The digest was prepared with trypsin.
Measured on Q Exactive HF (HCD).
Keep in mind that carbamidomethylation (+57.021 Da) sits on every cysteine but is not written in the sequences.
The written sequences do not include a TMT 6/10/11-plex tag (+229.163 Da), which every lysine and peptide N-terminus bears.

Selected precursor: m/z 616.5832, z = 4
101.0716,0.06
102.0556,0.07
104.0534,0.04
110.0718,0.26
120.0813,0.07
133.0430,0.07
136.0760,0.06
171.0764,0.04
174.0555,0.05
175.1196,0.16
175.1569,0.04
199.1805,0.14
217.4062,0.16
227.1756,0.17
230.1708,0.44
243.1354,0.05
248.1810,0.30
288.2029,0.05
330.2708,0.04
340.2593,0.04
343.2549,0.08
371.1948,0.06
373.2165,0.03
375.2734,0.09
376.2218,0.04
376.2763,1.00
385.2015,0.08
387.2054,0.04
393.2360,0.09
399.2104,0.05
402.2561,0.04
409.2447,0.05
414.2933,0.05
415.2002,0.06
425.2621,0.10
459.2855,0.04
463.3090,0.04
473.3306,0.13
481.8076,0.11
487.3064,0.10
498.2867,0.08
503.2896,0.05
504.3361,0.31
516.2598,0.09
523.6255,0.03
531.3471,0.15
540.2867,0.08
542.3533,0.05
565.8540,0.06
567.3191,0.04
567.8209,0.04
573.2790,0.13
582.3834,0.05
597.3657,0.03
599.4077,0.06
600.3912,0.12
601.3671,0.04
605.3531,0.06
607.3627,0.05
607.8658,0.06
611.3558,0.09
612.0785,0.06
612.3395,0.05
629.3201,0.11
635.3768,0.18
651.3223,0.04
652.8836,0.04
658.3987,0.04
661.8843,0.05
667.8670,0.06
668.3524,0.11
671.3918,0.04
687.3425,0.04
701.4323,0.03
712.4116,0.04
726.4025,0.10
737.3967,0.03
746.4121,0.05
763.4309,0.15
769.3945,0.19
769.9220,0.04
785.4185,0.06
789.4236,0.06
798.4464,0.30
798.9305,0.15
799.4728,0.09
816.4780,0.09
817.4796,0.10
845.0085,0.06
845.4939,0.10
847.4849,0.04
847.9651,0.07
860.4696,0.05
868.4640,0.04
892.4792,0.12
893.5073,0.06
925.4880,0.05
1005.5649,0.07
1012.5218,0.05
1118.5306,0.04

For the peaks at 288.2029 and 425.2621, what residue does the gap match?
Peak-to-peak difference 137.0592; matches histidine (H), residue mass 137.0589.

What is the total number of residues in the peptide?
The peptide is 17 residues long.

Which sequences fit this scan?
FIDKVCTESGVTQDHIR
Estimated probability: 0.99
Next best: n/a

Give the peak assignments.
101.0716	imm. Q
102.0556	imm. E
110.0718	imm. H
120.0813	imm. F
133.0430	imm. C(cam)
175.1196	y1
230.1708	whole tag
288.2029	y2
385.2015	y6 2+
425.2621	y3
481.8076	b4 2+
531.3471	b5 2+
540.2867	y4
605.3531	b3
611.3558	b6 2+
612.0785	precursor-H2O 4+
651.3223	y5-NH3
652.8836	b7-H2O 2+
661.8843	b7 2+
668.3524	y5
726.4025	b8 2+
769.3945	y6
769.9220	b9 2+
789.4236	b10-H2O 2+
847.9651	b11 2+
868.4640	y7
925.4880	y8
1012.5218	y9